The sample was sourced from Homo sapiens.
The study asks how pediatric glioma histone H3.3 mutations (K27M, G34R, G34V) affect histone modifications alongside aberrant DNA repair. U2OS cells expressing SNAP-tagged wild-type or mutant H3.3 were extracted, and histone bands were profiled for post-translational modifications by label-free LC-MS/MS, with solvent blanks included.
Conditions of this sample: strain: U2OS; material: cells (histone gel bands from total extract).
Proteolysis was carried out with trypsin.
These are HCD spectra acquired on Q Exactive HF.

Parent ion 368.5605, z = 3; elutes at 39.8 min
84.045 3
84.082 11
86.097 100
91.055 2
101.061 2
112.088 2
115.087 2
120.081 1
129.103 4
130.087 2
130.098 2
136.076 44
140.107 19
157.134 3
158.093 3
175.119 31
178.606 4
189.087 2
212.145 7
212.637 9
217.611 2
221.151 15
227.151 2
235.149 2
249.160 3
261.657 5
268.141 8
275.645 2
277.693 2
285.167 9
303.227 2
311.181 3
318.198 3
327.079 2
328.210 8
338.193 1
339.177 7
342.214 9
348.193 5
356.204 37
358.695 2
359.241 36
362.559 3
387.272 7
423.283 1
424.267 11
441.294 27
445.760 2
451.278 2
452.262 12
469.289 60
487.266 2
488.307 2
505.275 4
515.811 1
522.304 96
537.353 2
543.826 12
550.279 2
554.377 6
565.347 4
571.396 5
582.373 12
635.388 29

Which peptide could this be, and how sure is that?
QRAILYK[Propionyl]R
Match confidence: 0.90

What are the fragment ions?
84.05: Q-NH3 immonium
86.10: L/I immonium
112.09: R-NH3 immonium
136.08: Y immonium
158.09: y1-NH3
175.12: y1
178.61: b3^2+
235.15: b4^2+
261.66: y3^2+
268.14: b2-NH3
285.17: b2
318.20: y4^2+
328.21: a3
338.19: b3-H2O
339.18: b3-NH3
342.21: y2-NH3
348.19: YK[Propionyl] internal
356.20: b3
359.24: y2
362.56: precursor-H2O^3+
441.29: a4
451.28: b4-H2O
452.26: b4-NH3
469.29: b4
488.31: y7^2+
505.28: y3-NH3
522.30: y3
554.38: a5
565.35: b5-NH3
582.37: b5
635.39: y4

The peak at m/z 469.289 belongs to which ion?
The ion b4 accounts for m/z 469.289: the first 4 residues (QRAI), charge 1+.

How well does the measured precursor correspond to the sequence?
Computed m/z 368.5610, giving -1.3 ppm error.